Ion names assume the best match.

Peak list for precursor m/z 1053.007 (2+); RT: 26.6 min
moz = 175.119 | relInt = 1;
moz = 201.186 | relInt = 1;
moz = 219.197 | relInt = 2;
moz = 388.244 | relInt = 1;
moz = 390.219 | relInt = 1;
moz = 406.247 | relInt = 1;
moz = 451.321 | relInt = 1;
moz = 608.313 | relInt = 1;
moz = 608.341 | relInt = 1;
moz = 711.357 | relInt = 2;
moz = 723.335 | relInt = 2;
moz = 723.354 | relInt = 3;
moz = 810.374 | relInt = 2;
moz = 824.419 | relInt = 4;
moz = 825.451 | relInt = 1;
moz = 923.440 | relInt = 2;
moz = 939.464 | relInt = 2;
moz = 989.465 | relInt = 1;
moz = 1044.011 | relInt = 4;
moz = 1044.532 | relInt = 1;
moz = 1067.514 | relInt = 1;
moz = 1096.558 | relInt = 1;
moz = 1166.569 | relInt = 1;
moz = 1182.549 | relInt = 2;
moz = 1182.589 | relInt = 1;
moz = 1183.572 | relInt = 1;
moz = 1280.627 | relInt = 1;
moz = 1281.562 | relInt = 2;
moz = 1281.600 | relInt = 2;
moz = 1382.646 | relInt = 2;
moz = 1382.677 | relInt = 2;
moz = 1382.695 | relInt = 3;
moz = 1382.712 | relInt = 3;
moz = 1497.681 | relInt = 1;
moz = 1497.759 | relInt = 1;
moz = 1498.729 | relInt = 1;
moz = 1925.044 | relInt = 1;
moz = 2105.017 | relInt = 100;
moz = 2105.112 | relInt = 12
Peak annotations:
precursor+: 2105.017
precursor-H2O++: 1044.011
y8+: 824.419
b4+: 723.354
y14+: 1382.695
b5+: 810.374
b10+: 1281.600
b6+: 923.440
y9+: 939.464
y7+: 711.357
b3+: 608.313
b1+: 406.247
b8+: 1067.514
precursor-NH3++: 1044.532
y12+: 1182.589
b9+: 1166.569
y1+: 175.119
y4+: 390.219
y15+: 1497.681
Top candidate: (+304.21)-TSDDSLSGVDISSFSAGR
Certainty: almost certain
Runners-up: none close
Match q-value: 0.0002
Stretches of unproven order: S2-D3, S7-G8, S12-F14, S15-G17

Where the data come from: This sample is of Arachis hypogaea origin. Sample details: run type: fraction series; material: shell; extract: high-pH reversed-phase peptide fraction; itraq channels: mixed treatment conditions. Protease for the digest: trypsin. The spectra were recorded on TripleTOF 5600.